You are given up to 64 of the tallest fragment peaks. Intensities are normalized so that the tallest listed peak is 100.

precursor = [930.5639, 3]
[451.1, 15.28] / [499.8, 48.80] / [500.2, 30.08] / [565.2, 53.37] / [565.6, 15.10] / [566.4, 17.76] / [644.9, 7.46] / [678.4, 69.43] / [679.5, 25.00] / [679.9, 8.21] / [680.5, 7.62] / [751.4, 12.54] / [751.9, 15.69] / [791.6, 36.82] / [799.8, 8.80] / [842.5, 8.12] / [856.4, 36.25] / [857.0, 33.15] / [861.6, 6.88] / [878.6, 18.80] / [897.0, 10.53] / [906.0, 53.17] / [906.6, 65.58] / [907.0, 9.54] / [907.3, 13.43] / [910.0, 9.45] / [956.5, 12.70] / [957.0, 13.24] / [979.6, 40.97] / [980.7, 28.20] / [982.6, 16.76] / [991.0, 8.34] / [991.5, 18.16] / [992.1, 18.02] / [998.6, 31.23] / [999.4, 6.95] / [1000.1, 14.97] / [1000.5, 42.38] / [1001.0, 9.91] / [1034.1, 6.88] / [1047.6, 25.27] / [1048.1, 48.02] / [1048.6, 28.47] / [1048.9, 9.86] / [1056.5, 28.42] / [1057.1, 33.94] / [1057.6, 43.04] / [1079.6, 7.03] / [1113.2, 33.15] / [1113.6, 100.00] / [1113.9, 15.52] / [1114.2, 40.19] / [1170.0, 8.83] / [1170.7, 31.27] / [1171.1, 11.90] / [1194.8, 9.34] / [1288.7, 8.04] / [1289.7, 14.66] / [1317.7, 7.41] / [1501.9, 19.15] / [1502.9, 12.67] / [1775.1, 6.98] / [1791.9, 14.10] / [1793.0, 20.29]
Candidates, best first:
- [TMTpro]-RPVIIDPVYGSPLVTSLINK[TMTpro] (prob. 99%)
Error: -0.5 ppm
Share of listed intensity explained: 56%
Bond coverage: 11 of 19
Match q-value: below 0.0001
Protein: Small ribosomal subunit protein uS7 (rpsG, A0A291QDM7)
Location: 10-29
Taxon: Streptomyces formicae
Neutral mass: 2788.670 Da
Residues the ladder does not order: R1-D6, P7-V8, Y9-S11
Fragment ions: 1113.6 b18^2; 678.4 y3; 565.2 y2; 906.0 b14^2; 499.8 b6^2; 1000.5 b16^2; 979.6 y6; 791.6 y4; 856.4 b13^2; 1170.7 b19^2; 998.6 b6; 1056.5 b17^2; 980.7 y6 M+1; 1047.6 b17-H2O^2; 1793.0 b14-H2O; 1501.9 b11; 878.6 y5; 751.9 b11^2; 451.1 y1; 1791.9 y14; 957.0 b15^2; 1502.9 b11 M+1; 897.0 y14^2 or b14-H2O^2; 1194.8 b8; 799.8 b12^2; 991.0 b16-H2O^2; 1288.7 y9; 644.9 y9^2; 1775.1 y14-NH3; 999.4 b6 M+1; 861.6 y5-NH3

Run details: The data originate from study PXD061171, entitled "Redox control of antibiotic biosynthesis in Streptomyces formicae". The sample analysed here came from Streptomyces formicae. Conditions of this sample: material: whole-cell biomass; medium: SFM agar; time: 5 days growth. The digest was prepared with trypsin. Fragmentation: CID; instrument: Orbitrap Eclipse. The fragment scans are low resolution (about ±0.5 m/z).